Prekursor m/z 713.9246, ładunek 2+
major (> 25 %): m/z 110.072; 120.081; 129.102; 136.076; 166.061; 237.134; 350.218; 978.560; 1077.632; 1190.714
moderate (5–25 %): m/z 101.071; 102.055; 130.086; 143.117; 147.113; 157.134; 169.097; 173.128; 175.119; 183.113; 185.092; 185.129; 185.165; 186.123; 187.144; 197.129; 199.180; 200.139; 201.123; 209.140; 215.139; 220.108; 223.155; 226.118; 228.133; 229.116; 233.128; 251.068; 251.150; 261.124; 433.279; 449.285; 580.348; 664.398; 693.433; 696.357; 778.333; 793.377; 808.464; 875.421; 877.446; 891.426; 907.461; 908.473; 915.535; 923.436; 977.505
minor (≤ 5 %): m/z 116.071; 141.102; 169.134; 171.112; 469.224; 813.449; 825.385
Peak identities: 147.113: y1 +K, 433.279: y4 +TGK, 580.348: y5 +F, 693.433: y6 +I, 808.464: y7 +D, 978.560: y9 +GL, 1077.632: y10 +V, 1190.714: y11 +L, 664.398: y12++ +H, 237.134: b2 +VH, 350.218: b3 +L, 449.285: b4 +V, 129.102: y1-H2O, 130.086: y1-NH3, 209.140: a2, 143.117: GL-CO internal, 171.112: GL internal, 186.123: GK internal, 223.155: HL-CO internal, 251.150: HL internal, 110.072: H immonium, 120.081: F immonium
Match: VHLVGLDIFTGKK
Confidence: high, 99%
Competing matches: -
Modifications: none; Chemical formula: C67H111N17O17; Calculated mass: 1425.8344 Da; Precursor error: +0.2 ppm; Explained intensity: 61%; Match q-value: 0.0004; Measured neutral mass: 1425.835 Da; Stretches of unproven order: G5-L6, T10-K12

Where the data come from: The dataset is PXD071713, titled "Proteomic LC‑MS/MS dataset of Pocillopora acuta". The sample under study is from Pocillopora acuta. Sample conditions: material: whole larvae (pool of 10); time: planula larva. The digesting enzyme was trypsin. Instrument: Q Exactive HF; fragmentation: HCD.